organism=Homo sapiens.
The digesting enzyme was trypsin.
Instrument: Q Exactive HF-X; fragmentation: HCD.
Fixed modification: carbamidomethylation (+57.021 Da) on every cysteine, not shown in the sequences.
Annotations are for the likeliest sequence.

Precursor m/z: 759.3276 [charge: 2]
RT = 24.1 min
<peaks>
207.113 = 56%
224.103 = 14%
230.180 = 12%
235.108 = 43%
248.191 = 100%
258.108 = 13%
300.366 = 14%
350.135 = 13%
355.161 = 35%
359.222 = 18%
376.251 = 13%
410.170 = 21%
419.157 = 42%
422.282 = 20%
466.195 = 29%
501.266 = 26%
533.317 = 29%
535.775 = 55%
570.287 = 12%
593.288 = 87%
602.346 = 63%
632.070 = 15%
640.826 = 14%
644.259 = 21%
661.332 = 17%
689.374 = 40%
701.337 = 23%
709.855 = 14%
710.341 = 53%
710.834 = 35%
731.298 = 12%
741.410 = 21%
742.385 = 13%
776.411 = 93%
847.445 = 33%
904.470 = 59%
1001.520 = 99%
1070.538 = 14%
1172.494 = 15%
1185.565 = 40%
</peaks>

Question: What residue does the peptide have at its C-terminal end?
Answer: The residue is lysine (K).

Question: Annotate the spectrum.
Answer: 248.191: y2+, 376.251: y3+, 602.346: y5+, 689.374: y6+, 776.411: y7+, 847.445: y8+, 904.470: y9+, 1001.520: y10+, 501.266: y10++, 235.108: b2+, 350.135: b3+, 230.180: y2-H2O+, 359.222: y3-NH3+, 1070.538: y11-H3PO4+, 535.775: y11-H3PO4++, 1185.565: y12-H3PO4+, 593.288: y12-H3PO4++, 419.157: b4-H3PO4+, 731.298: b8-H3PO4+, 1172.494: b12-H3PO4+, 207.113: a2+, 710.341: prec-H3PO4++, 258.108: internal EQ, 355.161: internal PEQ

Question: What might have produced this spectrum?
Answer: YADS(ph)PGASSPEQPK(+4)
Est. probability: 0.99

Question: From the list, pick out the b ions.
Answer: b2 and b3.

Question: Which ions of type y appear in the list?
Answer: y2, y3, y5, y6, y7, y8, y9 and y10.